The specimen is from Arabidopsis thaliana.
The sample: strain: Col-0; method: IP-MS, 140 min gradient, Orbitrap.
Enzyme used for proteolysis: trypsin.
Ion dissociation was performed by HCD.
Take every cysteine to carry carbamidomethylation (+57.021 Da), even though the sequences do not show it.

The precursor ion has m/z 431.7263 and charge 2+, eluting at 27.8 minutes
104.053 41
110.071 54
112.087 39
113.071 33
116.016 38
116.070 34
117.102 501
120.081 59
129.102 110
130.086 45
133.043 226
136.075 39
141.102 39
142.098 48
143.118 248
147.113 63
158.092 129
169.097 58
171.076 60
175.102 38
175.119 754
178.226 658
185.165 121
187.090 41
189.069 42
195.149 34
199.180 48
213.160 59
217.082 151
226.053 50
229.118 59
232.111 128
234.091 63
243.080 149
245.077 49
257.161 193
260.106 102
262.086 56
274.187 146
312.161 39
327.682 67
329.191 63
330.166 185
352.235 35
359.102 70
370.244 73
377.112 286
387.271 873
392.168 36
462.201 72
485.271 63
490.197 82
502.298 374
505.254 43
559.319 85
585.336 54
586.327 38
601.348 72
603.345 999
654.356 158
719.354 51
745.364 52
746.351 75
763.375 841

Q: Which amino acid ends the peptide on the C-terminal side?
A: That is arginine (R).

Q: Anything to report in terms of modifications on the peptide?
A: The answer is no.

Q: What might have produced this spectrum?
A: VCTDLVR (confidence 99%)

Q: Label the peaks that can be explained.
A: imm. R-17 (112.087), imm. C(cam) (133.043), y1-17 (158.092), y1 (175.119), LV-28 internal (185.165), LV internal (213.160), TD internal (217.082), DL internal (229.118), a2 (232.111), CT-28 internal (234.091), y2-17 (257.161), b2 (260.106), CT internal (262.086), y2 (274.187), TDL internal (330.166), CTD-18 internal (359.102), y3-17 (370.244), CTD internal (377.112), y3 (387.271), y4-17 (485.271), CTDL internal (490.197), y4 (502.298), y5-18 (585.336), y5 (603.345), y6-18 (745.364), y6-17 (746.351), y6 (763.375)

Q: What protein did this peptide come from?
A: Small ribosomal subunit protein uS10z/uS10x (RPS20A, P49200), residues 40 to 46 (shared; other genes: 4).

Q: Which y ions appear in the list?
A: y1, y2, y3, y4, y5 and y6.

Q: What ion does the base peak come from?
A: m/z: 603.345 | Ion: y5 | Description: the last 5 residues (TDLVR), charge 1+

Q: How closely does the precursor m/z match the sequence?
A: Calculated m/z: 431.7262; error: +0.2 ppm.